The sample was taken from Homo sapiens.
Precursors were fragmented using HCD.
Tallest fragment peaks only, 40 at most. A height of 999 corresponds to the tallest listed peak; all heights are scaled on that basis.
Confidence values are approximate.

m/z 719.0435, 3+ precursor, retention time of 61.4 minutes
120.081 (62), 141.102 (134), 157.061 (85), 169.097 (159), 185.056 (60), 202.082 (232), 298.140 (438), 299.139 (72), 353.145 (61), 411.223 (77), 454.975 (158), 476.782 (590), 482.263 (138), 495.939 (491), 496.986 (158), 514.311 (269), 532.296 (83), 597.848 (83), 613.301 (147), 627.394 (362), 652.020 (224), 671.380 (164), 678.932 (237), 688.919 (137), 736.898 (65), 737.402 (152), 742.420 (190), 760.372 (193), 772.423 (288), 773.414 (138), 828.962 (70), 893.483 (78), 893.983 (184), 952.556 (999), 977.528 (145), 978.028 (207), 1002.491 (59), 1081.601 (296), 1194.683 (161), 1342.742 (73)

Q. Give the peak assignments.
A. 514.311 is y4; 627.394 is y5 +L; 742.420 is y6 +D; 952.556 is y8 +PL; 476.782 is y8^2+; 1081.601 is y9 +E; 1194.683 is y10 +L; 597.848 is y10^2+; 671.380 is y11^2+ +F; 736.898 is y12^2+ +M; 772.423 is y13^2+ +A; 828.962 is y14^2+ +I; 893.483 is y15^2+ +E; 977.528 is y17^2+ +PA; 652.020 is y17^3+; 202.082 is b2 +SN; 299.139 is b3 +P; 532.296 is y9-H2O^2+; 185.056 is b2-NH3; 353.145 is b4-NH3; 141.102 is internal-PA-CO; 169.097 is internal-PA; 298.140 is internal-PAE; 411.223 is internal-PAEI; 482.263 is internal-PAEIA; 613.301 is internal-PAEIAM; 120.081 is immonium F; 978.028 is y17^2+ iso1

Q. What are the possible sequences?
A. SNPAEIAMFLEPLDLPNKR - 99%